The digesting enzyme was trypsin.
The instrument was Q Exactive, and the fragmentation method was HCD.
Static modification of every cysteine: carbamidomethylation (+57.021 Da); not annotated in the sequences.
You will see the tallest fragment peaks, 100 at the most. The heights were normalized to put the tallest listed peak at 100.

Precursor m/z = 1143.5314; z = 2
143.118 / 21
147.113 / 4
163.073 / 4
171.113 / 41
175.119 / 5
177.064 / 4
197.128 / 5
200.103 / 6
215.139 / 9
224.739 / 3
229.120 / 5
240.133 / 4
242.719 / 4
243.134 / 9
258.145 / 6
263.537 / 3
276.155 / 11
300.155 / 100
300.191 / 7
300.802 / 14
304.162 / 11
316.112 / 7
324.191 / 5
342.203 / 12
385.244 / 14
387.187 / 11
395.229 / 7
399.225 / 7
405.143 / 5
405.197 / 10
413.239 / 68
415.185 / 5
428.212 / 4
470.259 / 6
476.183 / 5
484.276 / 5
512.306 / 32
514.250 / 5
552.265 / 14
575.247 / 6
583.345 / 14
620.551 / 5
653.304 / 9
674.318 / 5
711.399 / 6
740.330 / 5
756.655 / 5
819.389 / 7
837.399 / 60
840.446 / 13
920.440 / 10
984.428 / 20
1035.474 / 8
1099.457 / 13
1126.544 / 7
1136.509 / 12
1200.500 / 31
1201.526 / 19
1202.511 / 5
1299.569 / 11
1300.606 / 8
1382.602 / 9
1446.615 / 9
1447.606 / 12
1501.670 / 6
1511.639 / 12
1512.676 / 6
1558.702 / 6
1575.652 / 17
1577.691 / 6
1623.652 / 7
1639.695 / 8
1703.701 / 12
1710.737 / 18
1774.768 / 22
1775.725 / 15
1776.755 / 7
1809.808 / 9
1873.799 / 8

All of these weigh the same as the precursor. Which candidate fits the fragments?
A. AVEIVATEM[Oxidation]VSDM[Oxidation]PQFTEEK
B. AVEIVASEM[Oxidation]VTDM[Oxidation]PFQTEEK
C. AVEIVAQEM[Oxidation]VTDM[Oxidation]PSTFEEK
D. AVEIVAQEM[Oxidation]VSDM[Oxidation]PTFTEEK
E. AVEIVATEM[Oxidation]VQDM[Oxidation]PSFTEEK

C, AVEIVAQEM[Oxidation]VTDM[Oxidation]PSTFEEK. Matched b and y ions stand at 12 for A, 11 for B, 22 for C, 18 for D and 15 for E.

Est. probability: 99%
Assignments:
y1 +K: 147.113
y2 +E: 276.155
y3 +E: 405.197
y4 +F: 552.265
y5 +T: 653.304
y7 +PS: 837.399
y8 +M[Oxidation]: 984.428
y9 +D: 1099.457
y10 +T: 1200.500
y11 +V: 1299.569
y12 +M[Oxidation]: 1446.615
y13 +E: 1575.652
y14 +Q: 1703.701
y15 +A: 1774.768
y16 +V: 1873.799
b2 +AV: 171.113
b3 +E: 300.155
b4 +I: 413.239
b5 +V: 512.306
b6 +A: 583.345
b7 +Q: 711.399
b8 +E: 840.446
y2-H2O: 258.145
y3-H2O: 387.187
y7-H2O: 819.389
y8-CH4SO: 920.440
y10-CH4SO: 1136.509
y16-CH4SO: 1809.808
b4-H2O: 395.229
a2: 143.118
a4: 385.244
int. AQ: 200.103
int. EI-CO: 215.139
int. EI: 243.134
int. VEI-H2O: 324.191
int. VEI: 342.203
int. QEM[Oxidation]: 405.143
int. VAQE: 428.212
int. AQEM[Oxidation]: 476.183
y12 M+1: 1447.606